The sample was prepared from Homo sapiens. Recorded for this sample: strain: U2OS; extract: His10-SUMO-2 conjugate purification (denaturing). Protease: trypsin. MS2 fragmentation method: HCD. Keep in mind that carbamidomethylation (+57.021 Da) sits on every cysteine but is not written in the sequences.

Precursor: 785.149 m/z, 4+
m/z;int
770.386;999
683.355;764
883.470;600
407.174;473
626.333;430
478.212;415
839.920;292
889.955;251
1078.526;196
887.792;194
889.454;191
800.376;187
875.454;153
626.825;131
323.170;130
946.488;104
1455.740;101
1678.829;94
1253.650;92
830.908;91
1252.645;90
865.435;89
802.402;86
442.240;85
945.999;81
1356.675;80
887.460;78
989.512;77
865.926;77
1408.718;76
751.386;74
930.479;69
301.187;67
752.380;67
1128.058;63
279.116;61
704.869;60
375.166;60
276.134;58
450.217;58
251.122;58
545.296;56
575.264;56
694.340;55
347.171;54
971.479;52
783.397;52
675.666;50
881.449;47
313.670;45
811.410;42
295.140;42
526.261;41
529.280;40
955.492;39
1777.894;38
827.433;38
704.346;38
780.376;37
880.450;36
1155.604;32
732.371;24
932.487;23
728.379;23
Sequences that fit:
- MFQAPPGAPPPHPQLYPGGTGGVLSGPPMGPK, 90%
PTMs: none
Elemental formula: C144H217N37O38S2
Theoretical neutral mass: 3136.5627 Da
Intensity explained: 67%
Bonds covered: 14 of 31
Order taken from the database: M1-F2, P6-A8, P9-H12, P13-Y16, P17-G22, P28-M29, G30-K32
Marked peaks: a2 251.122 | int(FQ) 276.134 | b2 279.116 | y3 301.187 | y6 2+ 313.670 | int(APPG) 323.170 | int(FQA) 347.171 | int(YPGG) 375.166 | b3 407.174 | y9 2+ 442.240 | a4 450.217 | b4 478.212 | y5 529.280 | b5 575.264 | y6 626.333 | y7 683.355 | y16 2+ 704.869 | y8-H2O 752.380 | y8 770.386 | b8 800.376 | b16 2+ 865.435 | y9 883.470 | y28 3+ 887.460 | y28 3+ 13C 887.792 | y20-H2O 2+ 946.488 | y20 2+ 955.492 | b22 2+ 1078.526 | b23 2+ 1128.058 | y16 1408.718